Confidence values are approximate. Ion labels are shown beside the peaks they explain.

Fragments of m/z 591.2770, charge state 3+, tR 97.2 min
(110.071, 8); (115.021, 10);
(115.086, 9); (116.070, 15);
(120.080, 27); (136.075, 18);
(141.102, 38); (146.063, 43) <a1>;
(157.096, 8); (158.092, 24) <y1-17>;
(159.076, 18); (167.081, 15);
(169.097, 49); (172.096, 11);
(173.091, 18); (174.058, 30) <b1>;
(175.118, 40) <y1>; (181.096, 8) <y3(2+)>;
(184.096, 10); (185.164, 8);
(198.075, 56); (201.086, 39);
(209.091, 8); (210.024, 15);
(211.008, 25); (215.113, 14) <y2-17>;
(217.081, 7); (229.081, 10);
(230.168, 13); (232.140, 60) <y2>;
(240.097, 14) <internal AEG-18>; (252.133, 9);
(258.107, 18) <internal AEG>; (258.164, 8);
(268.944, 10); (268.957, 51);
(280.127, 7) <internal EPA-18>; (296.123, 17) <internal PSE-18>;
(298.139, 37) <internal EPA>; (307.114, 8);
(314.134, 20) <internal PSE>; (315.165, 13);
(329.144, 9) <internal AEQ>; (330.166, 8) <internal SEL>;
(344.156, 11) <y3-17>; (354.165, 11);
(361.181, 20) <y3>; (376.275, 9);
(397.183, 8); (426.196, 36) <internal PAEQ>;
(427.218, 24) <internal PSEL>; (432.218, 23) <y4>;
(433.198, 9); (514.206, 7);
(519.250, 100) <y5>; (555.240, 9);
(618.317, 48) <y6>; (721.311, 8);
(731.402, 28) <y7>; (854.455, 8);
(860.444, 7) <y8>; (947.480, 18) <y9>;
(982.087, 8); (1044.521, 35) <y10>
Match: (+42.01)-MEPAEQPSELVSAEGR (99%)
PTMs: acetylation on the N-terminus | Molecular formula: C73H118N20O29S | Matched intensity: 53% | Bond coverage: 11 of 15 | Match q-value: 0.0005 | Measured neutral mass: 1770.809 Da | Residues the ladder does not order: E2-Q6

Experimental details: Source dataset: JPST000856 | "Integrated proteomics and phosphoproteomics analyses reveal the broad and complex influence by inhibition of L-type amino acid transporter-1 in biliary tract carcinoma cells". The sample was sourced from Homo sapiens. Digested with trypsin. Measurements were performed with Q Exactive as the instrument.